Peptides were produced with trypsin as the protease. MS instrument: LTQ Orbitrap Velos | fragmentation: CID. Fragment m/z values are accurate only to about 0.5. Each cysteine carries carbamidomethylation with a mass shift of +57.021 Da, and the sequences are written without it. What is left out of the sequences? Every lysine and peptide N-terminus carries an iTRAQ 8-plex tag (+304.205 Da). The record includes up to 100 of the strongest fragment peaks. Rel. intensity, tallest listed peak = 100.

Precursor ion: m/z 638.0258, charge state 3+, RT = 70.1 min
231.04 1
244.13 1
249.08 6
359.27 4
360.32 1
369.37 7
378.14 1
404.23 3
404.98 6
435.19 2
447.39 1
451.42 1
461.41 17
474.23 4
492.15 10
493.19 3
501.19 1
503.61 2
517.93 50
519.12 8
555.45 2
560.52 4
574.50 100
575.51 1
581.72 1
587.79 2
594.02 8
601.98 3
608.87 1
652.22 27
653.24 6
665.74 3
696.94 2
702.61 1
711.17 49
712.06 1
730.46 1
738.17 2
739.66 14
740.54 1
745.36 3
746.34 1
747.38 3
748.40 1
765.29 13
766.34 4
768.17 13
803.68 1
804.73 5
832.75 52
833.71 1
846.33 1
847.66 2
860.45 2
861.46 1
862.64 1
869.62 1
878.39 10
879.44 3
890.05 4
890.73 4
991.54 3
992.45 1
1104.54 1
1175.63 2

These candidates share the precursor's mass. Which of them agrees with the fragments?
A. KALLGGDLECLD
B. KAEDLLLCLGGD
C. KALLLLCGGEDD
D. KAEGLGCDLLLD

Best fit: C

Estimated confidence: confident, 99%
Fragment ions: 574.50 b5^2, 832.75 b10^2, 517.93 b4^2, 711.17 b7^2, 652.22 y6, 461.41 b3^2, 739.66 b8^2, 765.29 y7, 768.17 b9^2, 878.39 y8, 492.15 y5, 369.37 b1^2, 249.08 y2, 404.98 b2^2, 653.24 y6 M+1, 766.34 y7 M+1, 890.05 b11^2, 474.23 y5-18, 879.44 y8 M+1, 991.54 y9, 493.19 y5 M+1, 992.45 y9 M+1, 1104.54 y10